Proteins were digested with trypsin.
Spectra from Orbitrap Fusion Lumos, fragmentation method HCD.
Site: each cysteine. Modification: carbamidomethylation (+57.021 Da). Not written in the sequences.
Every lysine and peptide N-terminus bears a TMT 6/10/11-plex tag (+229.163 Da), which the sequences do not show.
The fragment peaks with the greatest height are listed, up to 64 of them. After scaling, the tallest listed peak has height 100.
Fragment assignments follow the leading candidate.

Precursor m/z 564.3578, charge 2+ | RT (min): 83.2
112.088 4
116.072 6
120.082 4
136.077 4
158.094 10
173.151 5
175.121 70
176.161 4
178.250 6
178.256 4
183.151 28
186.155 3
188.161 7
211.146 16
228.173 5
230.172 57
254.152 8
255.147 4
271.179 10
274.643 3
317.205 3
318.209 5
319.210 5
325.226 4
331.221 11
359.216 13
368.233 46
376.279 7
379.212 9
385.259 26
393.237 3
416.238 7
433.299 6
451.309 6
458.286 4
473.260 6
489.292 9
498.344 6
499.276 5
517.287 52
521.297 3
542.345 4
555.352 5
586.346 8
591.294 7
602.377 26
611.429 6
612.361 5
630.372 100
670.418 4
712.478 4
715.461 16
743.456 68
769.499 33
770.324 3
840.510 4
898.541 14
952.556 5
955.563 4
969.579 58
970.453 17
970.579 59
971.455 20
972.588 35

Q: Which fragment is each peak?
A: 175.121 y1, 385.259 y3, 498.344 y4, 611.429 y5, 712.478 y6, 769.499 y7, 359.216 b1, 416.238 b2, 517.287 b3, 630.372 b4, 743.456 b5, 840.510 b6, 158.094 y1-NH3, 271.179 y2-NH3, 368.233 y3-NH3, 499.276 b3-H2O, 612.361 b4-H2O, 331.221 a1, 489.292 a3, 602.377 a4, 715.461 a5, 555.352 parent-H2O^2, 183.151 internal IP-CO, 211.146 internal IP, 112.088 Imm-R-NH3, 230.172 intact tag

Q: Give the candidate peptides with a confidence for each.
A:
1. EGTLIPIR (confidence 99%)

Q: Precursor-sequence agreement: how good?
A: Theoretical m/z = 564.3529, thus error = +8.6 ppm.

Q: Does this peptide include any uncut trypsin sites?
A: None present.

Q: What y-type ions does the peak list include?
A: y1, y3, y4, y5, y6 and y7.